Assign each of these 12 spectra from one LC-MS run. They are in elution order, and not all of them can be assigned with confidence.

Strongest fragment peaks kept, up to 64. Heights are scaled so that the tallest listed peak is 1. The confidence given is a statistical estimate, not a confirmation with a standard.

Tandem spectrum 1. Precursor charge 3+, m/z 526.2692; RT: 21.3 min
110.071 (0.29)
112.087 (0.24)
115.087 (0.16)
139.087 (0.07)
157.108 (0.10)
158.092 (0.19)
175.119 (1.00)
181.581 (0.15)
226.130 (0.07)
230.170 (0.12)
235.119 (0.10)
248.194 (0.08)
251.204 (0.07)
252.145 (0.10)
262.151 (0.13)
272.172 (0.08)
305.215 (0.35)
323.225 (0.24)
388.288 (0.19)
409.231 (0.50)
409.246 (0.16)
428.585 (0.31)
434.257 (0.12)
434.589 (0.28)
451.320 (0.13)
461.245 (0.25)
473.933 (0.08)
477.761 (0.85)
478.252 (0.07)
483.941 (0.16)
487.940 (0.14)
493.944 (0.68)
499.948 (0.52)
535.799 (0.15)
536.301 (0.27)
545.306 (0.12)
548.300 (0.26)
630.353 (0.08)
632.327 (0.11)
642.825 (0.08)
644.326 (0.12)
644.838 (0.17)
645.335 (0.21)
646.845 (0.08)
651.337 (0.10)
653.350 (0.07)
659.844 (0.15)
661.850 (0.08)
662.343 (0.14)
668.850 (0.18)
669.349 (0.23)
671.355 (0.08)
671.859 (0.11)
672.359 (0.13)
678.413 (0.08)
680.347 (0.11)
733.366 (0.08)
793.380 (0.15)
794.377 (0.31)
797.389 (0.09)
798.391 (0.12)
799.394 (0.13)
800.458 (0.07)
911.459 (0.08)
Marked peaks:
H immonium: 110.071
R-17 immonium: 112.087
y1-18: 157.108
y1-17: 158.092
y1: 175.119
intact tag: 305.215
y3: 409.231
b4^2: 409.246
b1: 434.257
y4-98: 478.252
b7-98^2: 535.799
b2: 548.300
y6-98: 662.343
b4-17: 800.458
Best hit: [TMTpro]-ENLRPSS[Phospho]PHR
Probability correct: 98%
Alternatives: none close
Modifications: a TMTpro tag on the N-terminus and phosphorylation on S7
Molecular formula: C57[13C]7H107N20[15N]2O22P
Calculated monoisotopic mass: 1575.7843 Da
Intensity explained: 30%
Source protein: TRIO and F-actin-binding protein (TRIOBP, Q9H2D6)
Precursor neutral mass: 1575.786 Da
Order not fixed by the main ion series: L3-R4, P5-S7, P8-H9

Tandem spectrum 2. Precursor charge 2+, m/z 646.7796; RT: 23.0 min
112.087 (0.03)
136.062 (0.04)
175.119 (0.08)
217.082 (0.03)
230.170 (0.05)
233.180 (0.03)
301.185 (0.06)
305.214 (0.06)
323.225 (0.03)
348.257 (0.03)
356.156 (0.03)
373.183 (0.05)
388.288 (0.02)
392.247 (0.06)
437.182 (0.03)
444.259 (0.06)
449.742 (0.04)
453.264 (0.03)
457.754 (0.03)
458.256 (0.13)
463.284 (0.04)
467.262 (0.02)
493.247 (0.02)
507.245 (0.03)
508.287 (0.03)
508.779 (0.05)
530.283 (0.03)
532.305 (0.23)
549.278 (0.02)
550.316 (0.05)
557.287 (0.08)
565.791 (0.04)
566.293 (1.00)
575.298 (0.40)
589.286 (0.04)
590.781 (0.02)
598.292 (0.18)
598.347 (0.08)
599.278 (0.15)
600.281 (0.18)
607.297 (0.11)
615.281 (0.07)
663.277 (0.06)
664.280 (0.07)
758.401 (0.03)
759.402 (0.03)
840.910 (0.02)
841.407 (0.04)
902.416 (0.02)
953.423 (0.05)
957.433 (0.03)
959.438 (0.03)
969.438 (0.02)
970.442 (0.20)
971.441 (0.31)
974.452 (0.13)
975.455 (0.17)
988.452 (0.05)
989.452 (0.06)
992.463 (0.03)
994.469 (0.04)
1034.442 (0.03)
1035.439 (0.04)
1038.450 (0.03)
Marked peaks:
R-17 immonium: 112.087
y2-64: 217.082
intact tag: 305.214
y3-64: 373.183
b1: 392.247
y3: 437.182
b6-98^2: 457.754
b2: 463.284
b3-98: 532.305
y5-64: 599.278
y5: 663.277
b5-98: 758.401
b6-18: 994.469
Best hit: [TMTpro]-SAS[Phospho]PERM[Oxidation]D
Probability correct: 90%
Alternatives: none close
Modifications: a TMTpro tag on the N-terminus, phosphorylation on S3 and oxidation on M7
Molecular formula: C42[13C]7H83N12[15N]2O22PS
Calculated monoisotopic mass: 1291.5440 Da
Intensity explained: 16%
Source protein: Serine/arginine-rich splicing factor 7 (SRSF7, Q16629)
Precursor neutral mass: 1291.545 Da
Order not fixed by the main ion series: P4-E5, R6-D8

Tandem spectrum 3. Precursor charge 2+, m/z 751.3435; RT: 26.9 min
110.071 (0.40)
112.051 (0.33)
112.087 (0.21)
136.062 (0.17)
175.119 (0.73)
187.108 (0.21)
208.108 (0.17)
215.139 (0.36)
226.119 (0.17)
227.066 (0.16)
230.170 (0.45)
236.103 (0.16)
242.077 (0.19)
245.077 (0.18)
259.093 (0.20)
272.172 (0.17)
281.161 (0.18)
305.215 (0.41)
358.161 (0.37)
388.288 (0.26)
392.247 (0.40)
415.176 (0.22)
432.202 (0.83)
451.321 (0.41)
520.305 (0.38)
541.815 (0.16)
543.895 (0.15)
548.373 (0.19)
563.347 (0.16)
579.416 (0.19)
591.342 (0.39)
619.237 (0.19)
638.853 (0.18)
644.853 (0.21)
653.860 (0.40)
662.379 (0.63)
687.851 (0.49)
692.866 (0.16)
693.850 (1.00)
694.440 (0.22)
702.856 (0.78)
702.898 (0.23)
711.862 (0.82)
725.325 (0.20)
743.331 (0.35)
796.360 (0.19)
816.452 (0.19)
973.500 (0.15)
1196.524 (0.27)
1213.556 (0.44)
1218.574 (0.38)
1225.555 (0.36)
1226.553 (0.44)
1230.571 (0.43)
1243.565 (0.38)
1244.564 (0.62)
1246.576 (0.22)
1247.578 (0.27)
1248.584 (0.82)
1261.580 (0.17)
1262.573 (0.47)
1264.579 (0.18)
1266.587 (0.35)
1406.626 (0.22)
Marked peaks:
R-17 immonium: 112.087
y1: 175.119
intact tag: 305.215
b1: 392.247
y3-17: 415.176
y3: 432.202
b2: 520.305
a3: 563.347
b3: 591.342
b4: 662.379
b6: 816.452
Best hit: [TMTpro]-SQAAPGSS[Phospho]PC[Carbamidomethyl]R
Probability correct: 90%
Alternatives: [TMTpro]-SQAAPGS[Phospho]SPC[Carbamidomethyl]R, probability 10%
Too few site-determining ions to place the modification firmly.
Modifications: a TMTpro tag on the N-terminus, phosphorylation on S8 and carbamidomethylation on C10
Molecular formula: C51[13C]7H98N17[15N]2O23PS
Calculated monoisotopic mass: 1500.6717 Da
Intensity explained: 21%
Source protein: Actin filament-associated protein 1 (AFAP1, Q8N556)
Precursor neutral mass: 1500.672 Da
Order not fixed by the main ion series: P5-G6, S7-S8, P9-C10

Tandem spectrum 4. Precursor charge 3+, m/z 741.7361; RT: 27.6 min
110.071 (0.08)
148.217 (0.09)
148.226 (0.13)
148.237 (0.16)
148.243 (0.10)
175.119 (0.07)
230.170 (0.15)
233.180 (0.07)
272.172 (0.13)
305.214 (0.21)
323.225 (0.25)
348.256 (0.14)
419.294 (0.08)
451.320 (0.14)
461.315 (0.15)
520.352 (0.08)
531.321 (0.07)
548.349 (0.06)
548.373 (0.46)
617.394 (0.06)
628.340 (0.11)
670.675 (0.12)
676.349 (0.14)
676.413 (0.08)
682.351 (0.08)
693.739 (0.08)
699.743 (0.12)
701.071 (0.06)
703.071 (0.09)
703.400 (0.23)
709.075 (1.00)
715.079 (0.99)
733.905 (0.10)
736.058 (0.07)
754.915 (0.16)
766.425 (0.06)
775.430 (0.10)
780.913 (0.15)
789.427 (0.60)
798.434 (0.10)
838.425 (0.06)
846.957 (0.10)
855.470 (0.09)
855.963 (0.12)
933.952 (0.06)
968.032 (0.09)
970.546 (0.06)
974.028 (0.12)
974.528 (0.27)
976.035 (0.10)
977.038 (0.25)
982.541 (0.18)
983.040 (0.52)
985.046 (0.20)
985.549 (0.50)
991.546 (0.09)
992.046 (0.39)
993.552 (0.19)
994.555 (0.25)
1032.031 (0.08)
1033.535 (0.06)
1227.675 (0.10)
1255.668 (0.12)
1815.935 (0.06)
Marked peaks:
intact tag: 305.214
y1: 451.320
b1: 461.315
a2: 520.352
b2-17: 531.321
b2: 548.349
y2: 548.373
b10^2: 628.340
parent-98^3: 709.075
parent-17^3: 736.058
b12^2: 754.915
b13-98^2: 789.427
a10: 1227.675
b10: 1255.668
Best hit: [TMTpro]-RSPGPGPSQSPRS[Phospho]PK[TMTpro]
Probability correct: 90%
Alternatives: none close
Modifications: a TMTpro tag on the N-terminus, phosphorylation on S13 and a TMTpro tag on K15
Molecular formula: C80[13C]14H158N25[15N]4O30P
Calculated monoisotopic mass: 2222.1818 Da
Intensity explained: 30%
Source protein: Calmodulin-regulated spectrin-associated protein 3 (CAMSAP3, Q9P1Y5)
Precursor neutral mass: 2222.186 Da
Order not fixed by the main ion series: P3-S10, P11-R12

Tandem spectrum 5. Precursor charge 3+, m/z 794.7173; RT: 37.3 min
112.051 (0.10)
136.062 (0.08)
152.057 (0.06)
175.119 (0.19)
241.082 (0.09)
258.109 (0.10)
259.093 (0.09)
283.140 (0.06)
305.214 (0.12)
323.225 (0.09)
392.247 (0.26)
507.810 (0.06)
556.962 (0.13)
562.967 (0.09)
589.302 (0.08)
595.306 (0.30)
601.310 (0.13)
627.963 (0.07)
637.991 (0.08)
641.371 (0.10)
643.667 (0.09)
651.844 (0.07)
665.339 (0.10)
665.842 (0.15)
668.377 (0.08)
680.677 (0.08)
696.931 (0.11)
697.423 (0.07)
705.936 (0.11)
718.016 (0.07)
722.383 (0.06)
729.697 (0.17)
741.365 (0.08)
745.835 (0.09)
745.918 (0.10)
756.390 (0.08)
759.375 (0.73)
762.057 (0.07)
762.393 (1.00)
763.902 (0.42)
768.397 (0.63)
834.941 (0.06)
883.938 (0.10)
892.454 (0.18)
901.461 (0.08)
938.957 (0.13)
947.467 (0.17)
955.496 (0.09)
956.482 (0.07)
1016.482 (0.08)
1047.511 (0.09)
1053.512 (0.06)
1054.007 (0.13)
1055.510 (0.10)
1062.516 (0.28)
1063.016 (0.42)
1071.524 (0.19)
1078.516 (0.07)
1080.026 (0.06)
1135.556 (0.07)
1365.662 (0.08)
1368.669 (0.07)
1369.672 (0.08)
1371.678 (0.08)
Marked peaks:
y1: 175.119
intact tag: 305.214
b1: 392.247
b10^2: 665.339
b10^2 isotope: 665.842
y7-18: 741.365
y7: 759.375
parent-98^3: 762.057
y9-98: 955.496
b18-98^2: 1055.510
Best hit: [TMTpro]-SPPREGSQGELT[Phospho]PANSQSR
Probability correct: 60%
Alternatives: none close
Precursor neutral mass: 2381.130 Da

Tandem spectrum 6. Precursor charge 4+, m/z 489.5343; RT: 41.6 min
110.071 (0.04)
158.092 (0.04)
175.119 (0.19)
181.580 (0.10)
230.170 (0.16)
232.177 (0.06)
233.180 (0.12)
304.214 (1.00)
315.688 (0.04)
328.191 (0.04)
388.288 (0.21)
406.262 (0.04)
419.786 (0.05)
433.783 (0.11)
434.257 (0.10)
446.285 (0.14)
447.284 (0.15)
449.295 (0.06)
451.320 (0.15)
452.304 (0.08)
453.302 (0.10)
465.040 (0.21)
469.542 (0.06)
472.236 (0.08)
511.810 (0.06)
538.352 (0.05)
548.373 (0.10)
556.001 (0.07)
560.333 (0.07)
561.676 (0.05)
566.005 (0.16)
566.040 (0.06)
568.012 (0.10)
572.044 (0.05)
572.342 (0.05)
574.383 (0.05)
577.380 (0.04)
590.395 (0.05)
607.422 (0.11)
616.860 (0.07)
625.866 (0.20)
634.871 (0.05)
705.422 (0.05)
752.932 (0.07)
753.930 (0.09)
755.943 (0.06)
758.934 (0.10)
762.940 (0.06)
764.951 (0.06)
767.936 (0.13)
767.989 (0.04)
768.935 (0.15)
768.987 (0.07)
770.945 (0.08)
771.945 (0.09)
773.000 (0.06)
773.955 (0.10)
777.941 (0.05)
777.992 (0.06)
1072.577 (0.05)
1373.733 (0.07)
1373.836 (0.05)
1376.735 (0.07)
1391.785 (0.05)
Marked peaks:
y1-17: 158.092
y1: 175.119
y2^2: 304.214
a1: 406.262
b2^2: 433.783
b1: 434.257
parent-98^4: 465.040
b4-98^2: 511.810
y2-17: 590.395
y2: 607.422
b6-98^2: 625.866
y3-17: 705.422
Best hit: [TMTpro]-EK[TMTpro]SS[Phospho]LDK[TMTpro]R
Probability correct: 55%
Alternatives: [TMTpro]-EK[TMTpro]S[Phospho]SLDK[TMTpro]R, probability 45%
Too few site-determining ions to place the modification firmly.
Source protein: Coiled-coil domain-containing protein 50 (CCDC50, Q8IVM0)
Precursor neutral mass: 1954.108 Da

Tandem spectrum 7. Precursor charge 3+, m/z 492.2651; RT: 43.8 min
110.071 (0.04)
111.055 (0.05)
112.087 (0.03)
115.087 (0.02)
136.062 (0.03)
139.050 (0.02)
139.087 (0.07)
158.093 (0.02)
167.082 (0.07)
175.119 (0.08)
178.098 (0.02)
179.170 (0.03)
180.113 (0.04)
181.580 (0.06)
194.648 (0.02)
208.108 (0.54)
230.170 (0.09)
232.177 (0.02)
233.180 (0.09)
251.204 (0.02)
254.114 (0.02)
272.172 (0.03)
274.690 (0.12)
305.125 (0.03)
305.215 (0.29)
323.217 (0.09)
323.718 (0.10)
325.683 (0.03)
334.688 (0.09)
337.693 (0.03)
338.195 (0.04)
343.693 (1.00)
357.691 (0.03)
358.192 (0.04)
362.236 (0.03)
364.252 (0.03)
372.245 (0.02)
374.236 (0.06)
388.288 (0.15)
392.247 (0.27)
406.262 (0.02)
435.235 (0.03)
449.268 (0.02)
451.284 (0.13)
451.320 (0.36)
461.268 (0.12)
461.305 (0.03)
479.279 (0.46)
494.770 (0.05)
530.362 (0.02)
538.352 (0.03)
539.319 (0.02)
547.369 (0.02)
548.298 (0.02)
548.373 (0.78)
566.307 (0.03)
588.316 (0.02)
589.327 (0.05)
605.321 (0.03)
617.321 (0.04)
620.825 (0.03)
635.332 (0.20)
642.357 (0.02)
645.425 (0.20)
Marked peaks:
y2^2: 274.690
intact tag: 305.215
y3^2: 323.217
a1: 364.252
b1: 392.247
a2: 451.284
y1: 451.320
b2-18: 461.268
b2: 479.279
y2-18: 530.362
b3-18: 548.298
y2: 548.373
b3: 566.307
b4-98: 635.332
y3: 645.425
Best hit: [TMTpro]-SSSS[Phospho]PPPK[TMTpro]
Probability correct: 98%
Alternatives: none close
Modifications: a TMTpro tag on the N-terminus, phosphorylation on S4 and a TMTpro tag on K8
Molecular formula: C49[13C]14H106N11[15N]4O22P
Calculated monoisotopic mass: 1473.7726 Da
Intensity explained: 47%
Source protein: Serine/arginine repetitive matrix protein 2 (SRRM2, Q9UQ35)
Precursor neutral mass: 1473.773 Da
Order not fixed by the main ion series: S4-P5

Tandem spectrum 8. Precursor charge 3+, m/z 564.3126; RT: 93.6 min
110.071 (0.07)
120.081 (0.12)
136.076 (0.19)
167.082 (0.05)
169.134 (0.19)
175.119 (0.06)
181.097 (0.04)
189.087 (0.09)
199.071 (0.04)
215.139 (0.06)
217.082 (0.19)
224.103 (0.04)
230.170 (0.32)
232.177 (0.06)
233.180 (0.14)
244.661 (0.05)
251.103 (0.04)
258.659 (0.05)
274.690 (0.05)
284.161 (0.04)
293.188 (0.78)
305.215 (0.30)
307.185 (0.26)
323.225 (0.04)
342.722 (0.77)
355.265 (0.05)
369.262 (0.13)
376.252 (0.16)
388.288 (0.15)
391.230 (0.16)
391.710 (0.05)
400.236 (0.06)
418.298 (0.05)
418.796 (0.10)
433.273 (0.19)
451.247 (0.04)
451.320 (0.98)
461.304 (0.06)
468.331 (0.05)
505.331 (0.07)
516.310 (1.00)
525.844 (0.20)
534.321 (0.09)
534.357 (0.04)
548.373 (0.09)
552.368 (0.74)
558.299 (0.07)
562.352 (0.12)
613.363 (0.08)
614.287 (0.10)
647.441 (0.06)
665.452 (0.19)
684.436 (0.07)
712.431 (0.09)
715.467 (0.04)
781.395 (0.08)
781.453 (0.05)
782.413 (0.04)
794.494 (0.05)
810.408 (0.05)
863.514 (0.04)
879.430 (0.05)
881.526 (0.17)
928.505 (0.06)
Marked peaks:
internal-SE-28: 189.087
internal-SE-18: 199.071
internal-LT: 215.139
internal-SE: 217.082
internal-PVS: 284.161
intact tag: 305.215
b1: 376.252
b2: 433.273
y1: 451.320
b3-98: 516.310
y2-18: 534.357
y2: 552.368
b4-98: 613.363
b3: 614.287
y3-18: 647.441
y3: 665.452
b5-98: 712.431
a5: 782.413
y4: 794.494
b5: 810.408
y5-18: 863.514
b6-18: 879.430
y5: 881.526
b7-98: 928.505
Best hit: [TMTpro]-AGT[Phospho]PVSELTK[TMTpro]
Probability correct: 99%
Alternatives: none close
Modifications: a TMTpro tag on the N-terminus, phosphorylation on T3 and a TMTpro tag on K10
Molecular formula: C59[13C]14H126N13[15N]4O25P
Calculated monoisotopic mass: 1689.9199 Da
Intensity explained: 49%
Source protein: NEDD4-binding protein 1 (N4BP1, O75113)
Precursor neutral mass: 1689.916 Da
Order not fixed by the main ion series: P4-V5

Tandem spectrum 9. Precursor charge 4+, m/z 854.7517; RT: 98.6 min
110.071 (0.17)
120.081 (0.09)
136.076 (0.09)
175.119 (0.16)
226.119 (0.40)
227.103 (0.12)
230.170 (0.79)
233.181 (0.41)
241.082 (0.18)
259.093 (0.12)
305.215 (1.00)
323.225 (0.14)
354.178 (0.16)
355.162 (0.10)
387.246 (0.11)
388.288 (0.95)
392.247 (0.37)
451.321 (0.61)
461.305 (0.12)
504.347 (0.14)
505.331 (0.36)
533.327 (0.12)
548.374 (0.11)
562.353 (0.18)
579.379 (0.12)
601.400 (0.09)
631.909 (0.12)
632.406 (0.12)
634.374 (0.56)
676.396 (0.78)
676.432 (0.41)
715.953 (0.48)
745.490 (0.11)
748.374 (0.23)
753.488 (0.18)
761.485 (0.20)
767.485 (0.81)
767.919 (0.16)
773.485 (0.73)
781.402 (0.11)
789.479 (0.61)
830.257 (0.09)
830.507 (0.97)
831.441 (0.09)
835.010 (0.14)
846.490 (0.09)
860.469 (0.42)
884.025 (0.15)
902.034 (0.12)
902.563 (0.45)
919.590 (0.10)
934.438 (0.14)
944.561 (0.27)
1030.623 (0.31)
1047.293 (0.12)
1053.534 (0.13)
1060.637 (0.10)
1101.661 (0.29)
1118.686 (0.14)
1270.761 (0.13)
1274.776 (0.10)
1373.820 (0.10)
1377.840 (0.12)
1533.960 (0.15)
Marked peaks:
internal-PQ: 226.119
intact tag: 305.215
y4^2: 387.246
b1: 392.247
y1: 451.321
internal-AK[TMTpro]: 504.347
b2: 505.331
b3: 562.353
y2: 579.379
internal-AK[TMTpro]P: 601.400
y6^2: 631.909
internal-QAK[TMTpro]: 632.406
b4: 676.396
y3: 676.432
y8^2: 715.953
internal-LQAK[TMTpro]: 745.490
a5: 761.485
b9^2: 767.485
y4: 773.485
b5: 789.479
parent-98^4: 830.257
y5: 830.507
b6: 902.563
b13-98^2: 944.561
b7: 1030.623
b8: 1101.661
b9: 1533.960
Best hit: [TMTpro]-SLGNILQAK[TMTpro]PTSS[Phospho]PAK[TMTpro]GPPQK[TMTpro]
Probability correct: 70%
Alternatives: [TMTpro]-SLGNILQAK[TMTpro]PTS[Phospho]SPAK[TMTpro]GPPQK[TMTpro], probability 20%; [TMTpro]-SLGNILQAK[TMTpro]PT[Phospho]SSPAK[TMTpro]GPPQK[TMTpro], probability 10%
Too few site-determining ions to place the modification firmly.
Source protein: Treacle protein (TCOF1, Q13428)
Precursor neutral mass: 3414.978 Da

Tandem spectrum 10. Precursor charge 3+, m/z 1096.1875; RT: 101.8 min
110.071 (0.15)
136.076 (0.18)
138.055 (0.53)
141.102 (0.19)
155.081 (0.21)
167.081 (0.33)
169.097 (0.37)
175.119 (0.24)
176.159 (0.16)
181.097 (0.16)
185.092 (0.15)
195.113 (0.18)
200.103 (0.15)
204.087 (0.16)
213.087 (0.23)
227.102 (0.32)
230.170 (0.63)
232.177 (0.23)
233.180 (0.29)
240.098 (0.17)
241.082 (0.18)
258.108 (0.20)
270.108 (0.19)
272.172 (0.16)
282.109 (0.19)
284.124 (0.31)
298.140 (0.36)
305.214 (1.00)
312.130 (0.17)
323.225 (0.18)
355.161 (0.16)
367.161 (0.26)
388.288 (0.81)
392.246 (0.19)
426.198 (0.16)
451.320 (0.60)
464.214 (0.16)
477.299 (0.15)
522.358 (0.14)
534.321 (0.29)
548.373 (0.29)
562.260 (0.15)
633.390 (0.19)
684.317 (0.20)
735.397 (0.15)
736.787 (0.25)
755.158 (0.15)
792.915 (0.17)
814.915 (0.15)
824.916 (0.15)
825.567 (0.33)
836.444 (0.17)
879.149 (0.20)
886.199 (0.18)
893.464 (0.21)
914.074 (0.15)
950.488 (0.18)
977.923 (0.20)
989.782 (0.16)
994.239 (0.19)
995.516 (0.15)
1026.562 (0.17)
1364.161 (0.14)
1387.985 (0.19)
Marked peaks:
intact tag: 305.214
b1: 392.246
y1: 451.320
b3: 534.321
b5: 735.397
y14-98^2: 814.915
b6: 836.444
b7: 893.464
Best hit: [TMTpro]-SAASNTGTPDGPEAPPGPDAS[Phospho]PDASFGK[TMTpro]
Probability correct: 40%
Alternatives: [TMTpro]-SAASNTGTPDGPEAPPGPDASPDAS[Phospho]FGK[TMTpro], probability 35%; [TMTpro]-SAASNTGT[Phospho]PDGPEAPPGPDASPDASFGK[TMTpro], probability 15%
Too few site-determining ions to place the modification firmly.
Source protein: Membrane-associated phosphatidylinositol transfer protein 1 (PITPNM1, O00562)
Precursor neutral mass: 3285.541 Da

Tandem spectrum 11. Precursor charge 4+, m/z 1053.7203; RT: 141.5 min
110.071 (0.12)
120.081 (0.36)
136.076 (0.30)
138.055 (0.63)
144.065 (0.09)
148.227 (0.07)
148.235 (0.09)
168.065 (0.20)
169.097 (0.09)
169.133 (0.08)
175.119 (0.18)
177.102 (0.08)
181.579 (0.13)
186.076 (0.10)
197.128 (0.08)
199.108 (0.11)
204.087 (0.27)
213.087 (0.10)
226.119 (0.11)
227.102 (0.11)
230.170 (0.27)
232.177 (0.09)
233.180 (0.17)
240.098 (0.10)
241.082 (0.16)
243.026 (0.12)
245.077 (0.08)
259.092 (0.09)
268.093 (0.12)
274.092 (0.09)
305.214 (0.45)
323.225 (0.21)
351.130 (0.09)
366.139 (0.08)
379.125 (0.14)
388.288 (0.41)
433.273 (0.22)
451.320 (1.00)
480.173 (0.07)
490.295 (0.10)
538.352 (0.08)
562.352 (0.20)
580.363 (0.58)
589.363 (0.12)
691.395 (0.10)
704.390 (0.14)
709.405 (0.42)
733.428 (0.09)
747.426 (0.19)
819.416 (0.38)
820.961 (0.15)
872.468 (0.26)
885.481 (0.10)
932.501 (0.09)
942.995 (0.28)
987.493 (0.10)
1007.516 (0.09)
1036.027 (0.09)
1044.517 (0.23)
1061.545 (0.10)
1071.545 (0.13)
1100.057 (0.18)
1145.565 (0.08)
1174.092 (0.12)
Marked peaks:
F immonium: 120.081
Y immonium: 136.076
internal-EE-18: 241.082
internal-ED: 245.077
internal-EE: 259.092
intact tag: 305.214
b1: 433.273
y1: 451.320
b2: 490.295
y2-18: 562.352
y2: 580.363
b3: 589.363
y3-18: 691.395
b4: 704.390
y3: 709.405
b8^2: 747.426
b5: 819.416
b9^2: 820.961
y4: 872.468
b10^2: 885.481
b6: 932.501
b11^2: 942.995
y5: 987.493
b12^2: 1007.516
b13^2: 1036.027
y6: 1044.517
b7: 1061.545
b14^2: 1071.545
b15^2: 1100.057
y7: 1145.565
Best hit: [TMTpro]-QGVDDIEK[TMTpro]FEDEGAGFEES[Phospho]S[Phospho]ETGDYEEK[TMTpro]
Probability correct: 90%
Alternatives: none close
Modifications: a TMTpro tag on the N-terminus, a TMTpro tag on K8, phosphorylation on S19, phosphorylation on S20 and a TMTpro tag on K28
Molecular formula: C156[13C]21H268N34[15N]6O73P2
Calculated monoisotopic mass: 4210.8490 Da
Intensity explained: 58%
Source protein: Microtubule-associated protein 1B (MAP1B, P46821)
Precursor neutral mass: 4210.852 Da
Order not fixed by the main ion series: F16-E21

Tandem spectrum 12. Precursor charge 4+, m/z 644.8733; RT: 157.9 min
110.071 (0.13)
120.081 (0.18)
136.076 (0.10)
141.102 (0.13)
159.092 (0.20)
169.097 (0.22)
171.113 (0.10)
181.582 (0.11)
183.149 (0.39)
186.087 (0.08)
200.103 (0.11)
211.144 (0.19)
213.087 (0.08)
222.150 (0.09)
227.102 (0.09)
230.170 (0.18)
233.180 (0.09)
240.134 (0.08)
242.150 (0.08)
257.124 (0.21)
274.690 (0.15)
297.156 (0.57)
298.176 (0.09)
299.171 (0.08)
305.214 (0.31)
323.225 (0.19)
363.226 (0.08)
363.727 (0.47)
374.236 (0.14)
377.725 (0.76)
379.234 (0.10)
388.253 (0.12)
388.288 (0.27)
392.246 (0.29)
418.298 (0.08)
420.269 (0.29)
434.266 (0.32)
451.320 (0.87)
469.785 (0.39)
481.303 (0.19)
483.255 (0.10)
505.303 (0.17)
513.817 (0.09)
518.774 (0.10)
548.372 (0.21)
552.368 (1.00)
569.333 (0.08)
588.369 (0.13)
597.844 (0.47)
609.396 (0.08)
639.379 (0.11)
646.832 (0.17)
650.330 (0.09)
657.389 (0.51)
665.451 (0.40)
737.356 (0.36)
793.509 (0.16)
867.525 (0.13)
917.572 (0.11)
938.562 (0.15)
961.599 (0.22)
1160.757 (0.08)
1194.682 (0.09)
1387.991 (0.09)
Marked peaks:
internal-AQG: 257.124
internal-PAQ: 297.156
internal-QGI: 299.171
intact tag: 305.214
internal-PLPA: 379.234
y4-18^2: 388.253
b1: 392.246
y1: 451.320
y6^2: 481.303
y2: 552.368
b3: 588.369
b4-98: 657.389
y3: 665.451
b4-18: 737.356
y4: 793.509
b6-98: 867.525
b7-98: 938.562
y6: 961.599
b10-98: 1194.682
Best hit: [TMTpro]-SPVS[Phospho]PLAAQGIPLPAQLTK[TMTpro]
Probability correct: 95%
Alternatives: none close
Modifications: a TMTpro tag on the N-terminus, phosphorylation on S4 and a TMTpro tag on K19
Molecular formula: C102[13C]14H197N24[15N]4O34P
Calculated monoisotopic mass: 2575.4636 Da
Intensity explained: 43%
Source protein: BTB/POZ domain-containing protein KCTD15 (KCTD15, Q96SI1)
Precursor neutral mass: 2575.464 Da
Order not fixed by the main ion series: P2-V3, S4-L13, P14-A15

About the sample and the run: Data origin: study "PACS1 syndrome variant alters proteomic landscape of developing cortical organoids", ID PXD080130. The sample comes from Homo sapiens. Sample conditions: material: cortical organoids. Protease for the digest: trypsin. The spectra come from Orbitrap Fusion Lumos, and fragmentation was by HCD.